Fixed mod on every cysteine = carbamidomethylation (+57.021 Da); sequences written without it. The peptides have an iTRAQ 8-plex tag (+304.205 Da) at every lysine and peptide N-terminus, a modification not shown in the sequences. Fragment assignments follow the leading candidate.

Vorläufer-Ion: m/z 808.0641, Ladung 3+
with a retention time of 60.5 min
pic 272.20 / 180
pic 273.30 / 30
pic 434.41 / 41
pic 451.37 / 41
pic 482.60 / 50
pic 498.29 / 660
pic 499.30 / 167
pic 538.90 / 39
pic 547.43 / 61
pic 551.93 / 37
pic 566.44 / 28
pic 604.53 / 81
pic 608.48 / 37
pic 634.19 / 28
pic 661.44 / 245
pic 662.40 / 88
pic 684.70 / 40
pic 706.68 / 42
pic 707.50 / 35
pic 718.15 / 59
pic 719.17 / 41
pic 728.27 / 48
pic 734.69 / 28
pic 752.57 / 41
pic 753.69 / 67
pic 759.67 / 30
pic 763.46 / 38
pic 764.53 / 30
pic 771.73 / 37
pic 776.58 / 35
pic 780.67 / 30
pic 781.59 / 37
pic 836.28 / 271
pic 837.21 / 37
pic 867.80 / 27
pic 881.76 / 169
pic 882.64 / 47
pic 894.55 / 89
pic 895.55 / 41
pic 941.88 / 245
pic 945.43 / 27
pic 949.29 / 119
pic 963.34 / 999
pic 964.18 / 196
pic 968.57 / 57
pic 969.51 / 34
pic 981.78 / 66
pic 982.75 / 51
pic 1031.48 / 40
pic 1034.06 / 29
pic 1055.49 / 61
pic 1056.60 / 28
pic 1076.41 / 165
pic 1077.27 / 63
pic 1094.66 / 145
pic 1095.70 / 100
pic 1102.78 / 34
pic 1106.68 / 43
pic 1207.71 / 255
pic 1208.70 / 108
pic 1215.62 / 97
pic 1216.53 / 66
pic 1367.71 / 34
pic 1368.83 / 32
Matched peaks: y2 (272.20), y4 (498.29), y5 (661.44), y7 (968.57), y8 (1055.49), y9 (1215.62), y9²⁺ (608.48), b1 (434.41), b2 (547.43), b4 (781.59), b5 (894.55), b7 (1094.66), b8 (1207.71), b8²⁺ (604.53), b9 (1367.71), b12²⁺ (881.76), b13²⁺ (963.34), b15²⁺ (1076.41), b4-H2O (763.46), y4 13C (499.30), y5 13C (662.40), b5 13C (895.55), y7 13C (969.51), y8 13C (1056.60), b7 13C (1095.70), b8 13C (1208.70), y9 13C (1216.53), b9 13C (1368.83)
Proposed sequence: ELSM(ox)LSLICSCFYPEPR (99%)
Mods: oxidation on M4; Formula: C99[13C]7H168N25[15N]O32S3; Monoisotopic mass: 2421.1685 Da; Precursor mass error: +0.8 ppm; Matched intensity: 66%; Backbone bonds with an ion: 11 of 16; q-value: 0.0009; Protein: Stathmin-2 (Stmn2, P21818); Residues: 14-30; Order not shown by the fragments: S3-M4, S6-L7, C11-F12, P14-E15, P16-R17

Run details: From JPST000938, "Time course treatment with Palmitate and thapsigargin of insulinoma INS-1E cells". The biological source of the sample is Rattus rattus. The sample: material: INS-1E insulinoma cells; strain: INS-1E. The protease here was trypsin. Tandem mass spectra were obtained on LTQ Orbitrap Velos by means of CID fragmentation. Low-resolution MS/MS; allow 0.5 m/z on fragment masses.